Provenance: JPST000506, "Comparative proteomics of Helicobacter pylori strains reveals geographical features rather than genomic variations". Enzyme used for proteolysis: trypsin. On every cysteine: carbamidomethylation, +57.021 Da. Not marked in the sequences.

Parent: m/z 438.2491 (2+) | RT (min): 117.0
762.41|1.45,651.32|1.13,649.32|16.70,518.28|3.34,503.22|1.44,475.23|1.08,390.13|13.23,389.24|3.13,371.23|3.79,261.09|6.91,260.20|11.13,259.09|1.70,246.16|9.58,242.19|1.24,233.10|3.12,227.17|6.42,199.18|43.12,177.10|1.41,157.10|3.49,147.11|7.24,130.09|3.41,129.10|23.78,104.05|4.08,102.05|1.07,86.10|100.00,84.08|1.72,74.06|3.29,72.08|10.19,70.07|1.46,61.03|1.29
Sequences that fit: {"LIMEEIK": "99%"}
Mods: none | Chemical formula: C39H70N8O12S | Monoisotopic mass: 874.4834 Da | Mass error: +0.3 ppm | Share of listed intensity explained: 89% | Bonds covered: 6 of 6 | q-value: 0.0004 | Observed mass: 874.484 Da | Stretches of unproven order: none
Annotated peaks:
762.41|1.45 [y6],651.32|1.13 [?],649.32|16.70 [y5],518.28|3.34 [y4],503.22|1.44 [int IMEE],475.23|1.08 [?],390.13|13.23 [int MEE],389.24|3.13 [y3],371.23|3.79 [y3-H2O],261.09|6.91 [int ME],260.20|11.13 [y2],259.09|1.70 [int EE],246.16|9.58 [?],242.19|1.24 [y2-H2O],233.10|3.12 [int ME-CO],227.17|6.42 [b2],199.18|43.12 [a2],177.10|1.41 [?],157.10|3.49 [?],147.11|7.24 [y1],130.09|3.41 [y1-NH3],129.10|23.78 [y1-H2O],104.05|4.08 [immonium M],102.05|1.07 [immonium E],86.10|100.00 [immonium L/I],84.08|1.72 [immonium K-NH3],74.06|3.29 [?],72.08|10.19 [?],70.07|1.46 [?],61.03|1.29 [?]